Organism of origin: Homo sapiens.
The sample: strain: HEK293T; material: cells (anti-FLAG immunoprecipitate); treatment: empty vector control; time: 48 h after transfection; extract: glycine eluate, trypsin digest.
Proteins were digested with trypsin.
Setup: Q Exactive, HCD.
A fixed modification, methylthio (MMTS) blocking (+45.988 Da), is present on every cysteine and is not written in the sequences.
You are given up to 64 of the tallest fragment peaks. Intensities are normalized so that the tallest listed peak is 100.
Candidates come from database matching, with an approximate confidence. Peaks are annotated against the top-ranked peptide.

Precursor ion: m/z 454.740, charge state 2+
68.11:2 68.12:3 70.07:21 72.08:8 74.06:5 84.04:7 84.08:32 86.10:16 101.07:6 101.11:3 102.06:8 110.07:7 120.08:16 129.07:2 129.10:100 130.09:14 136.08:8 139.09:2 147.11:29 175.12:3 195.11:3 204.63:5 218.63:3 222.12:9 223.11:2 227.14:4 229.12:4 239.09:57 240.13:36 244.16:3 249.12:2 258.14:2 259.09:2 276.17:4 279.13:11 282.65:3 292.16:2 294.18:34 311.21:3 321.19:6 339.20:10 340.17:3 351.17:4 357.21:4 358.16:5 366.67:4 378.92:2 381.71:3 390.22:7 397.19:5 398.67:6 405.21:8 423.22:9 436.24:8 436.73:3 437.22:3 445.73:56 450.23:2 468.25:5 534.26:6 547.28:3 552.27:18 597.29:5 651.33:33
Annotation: y(1)-H2O+ = 129.10 | p-H2O++ = 445.73 | b(2)-H2O+ = 240.13 | y(2)+ = 294.18 | y(5)+ = 651.33 | immonium K-NH3 = 84.08 | y(1)+ = 147.11 | y(4)+ = 552.27 | immonium F = 120.08 | y(1)-NH3+ = 130.09 | b(3)-H2O+ = 339.20 | y(3)+ = 423.22 | y(3)-H2O+ = 405.21 | a(1)+ = 102.06 | immonium V = 72.08 | y(6)++ = 390.22 | immonium E-H2O = 84.04 | y(4)-H2O+ = 534.26 | int VEE = 358.16 | b(5)-H2O+ = 597.29 | b(4)-H2O+ = 468.25 | y(2)-H2O+ = 276.17 | b(3)+ = 357.21 | int VE = 229.12 | y(6)-NH3++ = 381.71 | immonium K = 101.11 | int EE = 259.09 | b(2)+ = 258.14
Candidate: EKVEEFK, probability 99%
Theoretical neutral mass: 907.4651 Da
Cleavages seen: 6 of 6
Organism: Homo sapiens
Order not fixed by the main ion series: none